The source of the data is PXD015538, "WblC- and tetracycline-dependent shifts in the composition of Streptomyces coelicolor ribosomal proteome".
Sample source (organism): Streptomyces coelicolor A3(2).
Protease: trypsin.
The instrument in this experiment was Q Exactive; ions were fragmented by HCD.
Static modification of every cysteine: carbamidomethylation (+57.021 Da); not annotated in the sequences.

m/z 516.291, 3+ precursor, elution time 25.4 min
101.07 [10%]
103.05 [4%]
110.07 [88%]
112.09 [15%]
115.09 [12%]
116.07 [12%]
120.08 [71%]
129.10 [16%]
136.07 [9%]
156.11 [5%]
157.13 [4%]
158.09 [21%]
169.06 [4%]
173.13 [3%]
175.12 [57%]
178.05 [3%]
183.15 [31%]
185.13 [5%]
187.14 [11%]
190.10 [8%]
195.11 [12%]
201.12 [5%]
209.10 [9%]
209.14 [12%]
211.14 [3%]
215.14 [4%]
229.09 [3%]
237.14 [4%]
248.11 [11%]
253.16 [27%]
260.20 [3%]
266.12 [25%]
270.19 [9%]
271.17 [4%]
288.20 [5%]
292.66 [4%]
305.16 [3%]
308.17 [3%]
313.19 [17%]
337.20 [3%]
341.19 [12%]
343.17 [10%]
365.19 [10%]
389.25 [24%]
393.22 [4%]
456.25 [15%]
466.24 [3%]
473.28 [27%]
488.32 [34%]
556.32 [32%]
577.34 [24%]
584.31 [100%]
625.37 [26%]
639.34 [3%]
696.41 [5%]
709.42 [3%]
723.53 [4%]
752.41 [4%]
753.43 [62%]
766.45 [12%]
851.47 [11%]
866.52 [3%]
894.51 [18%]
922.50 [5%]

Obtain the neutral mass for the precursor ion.
Applying (m/z − 1.00728) × 3 yields 1545.851 Da.

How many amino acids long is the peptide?
Residue count: 14.

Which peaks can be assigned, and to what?
| m/z | ion |
|---|---|
| 175.12 | y1 +R |
| 288.20 | y2 +L |
| 389.25 | y3 +T |
| 488.32 | y4 +V |
| 625.37 | y5 +H |
| 313.19 | y5++ |
| 696.41 | y6 +A |
| 753.43 | y7 +G |
| 270.19 | b2 +LR |
| 456.25 | b4 +EG |
| 584.31 | b5 +Q |
| 292.66 | b5++ |
| 341.19 | b6++ +P |
| 851.47 | b8 +IG |
| 922.50 | b9 +A |
| 158.09 | y1-NH3 |
| 271.17 | y2-NH3 |
| 473.28 | y9-H2O++ |
| 253.16 | b2-NH3 |
| 556.32 | a5 |
| 894.51 | a9 |
| 173.13 | internal VT-CO |
| 183.15 | internal PI-CO |
| 187.14 | internal TL-CO |
| 201.12 | internal VT |
| 209.10 | internal AH |
| 211.14 | internal PI |
| 215.14 | internal TL |
| 266.12 | internal GAH |
| 308.17 | internal AHV |
| 343.17 | internal REG |
| 365.19 | internal GAHV |
| 101.07 | imm Q |
| 110.07 | imm H |
| 112.09 | imm R-NH3 |

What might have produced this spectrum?
1) LREGQPIGAHVTLR [90%]

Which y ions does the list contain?
y1, y2, y3, y4, y5, y6 and y7.

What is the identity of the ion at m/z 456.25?
That's b4 at m/z 456.25, in other words the first 4 residues (LREG), charge 1+.

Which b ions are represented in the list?
b2, b4, b5, b6, b8 and b9.

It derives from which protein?
Large ribosomal subunit protein uL5 (rplE, Q9L0C8), residues 84 to 97.